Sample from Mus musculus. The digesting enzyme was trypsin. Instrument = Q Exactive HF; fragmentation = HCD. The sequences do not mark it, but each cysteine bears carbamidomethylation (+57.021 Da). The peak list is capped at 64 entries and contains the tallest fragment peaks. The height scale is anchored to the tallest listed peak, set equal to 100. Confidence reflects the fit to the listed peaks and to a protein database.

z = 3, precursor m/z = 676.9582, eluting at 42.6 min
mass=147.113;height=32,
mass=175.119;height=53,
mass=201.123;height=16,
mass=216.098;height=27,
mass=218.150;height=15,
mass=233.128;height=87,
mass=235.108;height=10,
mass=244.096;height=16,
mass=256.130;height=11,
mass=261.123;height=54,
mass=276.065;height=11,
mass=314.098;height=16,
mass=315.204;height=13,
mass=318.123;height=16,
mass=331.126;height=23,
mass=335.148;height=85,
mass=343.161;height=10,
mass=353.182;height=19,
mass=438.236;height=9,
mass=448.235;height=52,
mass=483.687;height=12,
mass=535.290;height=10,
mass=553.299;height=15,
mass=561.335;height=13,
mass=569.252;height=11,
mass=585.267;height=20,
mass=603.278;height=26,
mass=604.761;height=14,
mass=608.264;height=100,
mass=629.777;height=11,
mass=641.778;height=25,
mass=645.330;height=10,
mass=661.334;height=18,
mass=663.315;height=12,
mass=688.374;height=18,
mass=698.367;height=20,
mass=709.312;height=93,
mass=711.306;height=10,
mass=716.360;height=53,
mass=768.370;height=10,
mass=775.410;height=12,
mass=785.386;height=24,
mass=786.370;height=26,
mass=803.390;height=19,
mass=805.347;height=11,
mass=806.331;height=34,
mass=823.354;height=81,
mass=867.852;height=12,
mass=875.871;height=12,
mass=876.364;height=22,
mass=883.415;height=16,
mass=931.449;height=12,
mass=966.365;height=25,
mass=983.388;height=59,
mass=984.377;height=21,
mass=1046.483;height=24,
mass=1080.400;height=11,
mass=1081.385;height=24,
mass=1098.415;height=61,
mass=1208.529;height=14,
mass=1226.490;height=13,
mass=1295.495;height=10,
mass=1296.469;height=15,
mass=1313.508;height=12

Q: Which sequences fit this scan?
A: YPPGTSLSQDCNTCICR, 95%

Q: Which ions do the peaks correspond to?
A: 175.12 is y1, 201.12 is SL internal, 216.10 is SQ internal, 233.13 is a2, 256.13 is PGT internal, 261.12 is b2, 276.07 is DC internal, 318.12 is y2-NH3, 331.13 is SQD internal, 335.15 is y2, 343.16 is PGTS internal, 353.18 is PPGT internal, 448.24 is y3, 483.69 is y7-NH3++, 553.30 is PPGTSL internal, 585.27 is b6-H2O, 603.28 is b6, 608.26 is y4, 709.31 is y5, 716.36 is b7, 785.39 is b8-H2O, 803.39 is b8, 805.35 is y6-H2O, 806.33 is y6-NH3, 823.35 is y6, 875.87 is y15-H2O++, 876.36 is y15-NH3++, 931.45 is b9, 966.37 is y7-NH3, 983.39 is y7, 1046.48 is b10, 1080.40 is y8-H2O, 1081.39 is y8-NH3, 1098.42 is y8, 1226.49 is y9, 1295.50 is y10-H2O, 1296.47 is y10-NH3, 1313.51 is y10

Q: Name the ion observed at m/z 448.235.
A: m/z: 448.235 | Ion: y3 | Description: the last 3 residues (ICR), charge 1+